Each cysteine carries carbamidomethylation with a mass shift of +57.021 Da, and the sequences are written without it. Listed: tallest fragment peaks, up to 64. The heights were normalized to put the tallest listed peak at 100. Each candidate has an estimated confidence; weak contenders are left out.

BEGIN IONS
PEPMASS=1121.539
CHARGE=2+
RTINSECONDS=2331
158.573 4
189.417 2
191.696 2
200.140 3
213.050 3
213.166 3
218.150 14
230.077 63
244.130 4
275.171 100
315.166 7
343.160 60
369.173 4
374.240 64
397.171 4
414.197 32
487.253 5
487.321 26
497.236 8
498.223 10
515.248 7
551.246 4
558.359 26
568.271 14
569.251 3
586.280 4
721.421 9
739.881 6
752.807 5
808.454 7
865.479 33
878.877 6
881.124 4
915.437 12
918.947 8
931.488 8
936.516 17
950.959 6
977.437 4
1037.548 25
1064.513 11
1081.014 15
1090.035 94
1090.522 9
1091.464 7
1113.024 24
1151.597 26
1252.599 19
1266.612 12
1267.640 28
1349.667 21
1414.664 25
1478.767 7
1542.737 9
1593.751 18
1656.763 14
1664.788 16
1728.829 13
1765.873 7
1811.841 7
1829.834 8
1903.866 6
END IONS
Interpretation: DNIATADKM[Oxidation]DNTAGSYALVGAK - very strong, 99%
Modifications: oxidation on M9 | Theoretical neutral mass: 2241.0583 Da | Matched intensity: 65% | Source protein: Amidase domain-containing protein (SMACR_00502, A0A8S9A442) | Organism: Sordaria macrospora | Observed mass: 2241.063 Da
Annotated peaks:
  275.171 y3
  374.240 y4
  230.077 b2
  343.160 b3
  865.479 y9
  414.197 b4
  558.359 y6
  487.321 y5
  1151.597 y12
  1037.548 y11
  1113.024 precursor-NH3^2+
  1349.667 y14-CH4SO
  936.516 y10
  1656.763 y16
  218.150 y2
  568.271 b6-H2O
  1266.612 y13
  498.223 b5-NH3
  721.421 y7
  497.236 b5-H2O
  1091.464 b10
  515.248 b5
  808.454 y8
  1811.841 y18-NH3
  315.166 a3
  487.253 a5
  752.807 b15-NH3^2+
  586.280 b6
  244.130 int(DK)
  397.171 b4-NH3
  213.050 b2-NH3
  200.140 y2-H2O
  569.251 b6-NH3

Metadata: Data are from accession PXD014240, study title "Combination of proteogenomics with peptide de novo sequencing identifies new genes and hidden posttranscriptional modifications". The sample derives from Sordaria macrospora. The protein sample was treated with trypsin for digestion.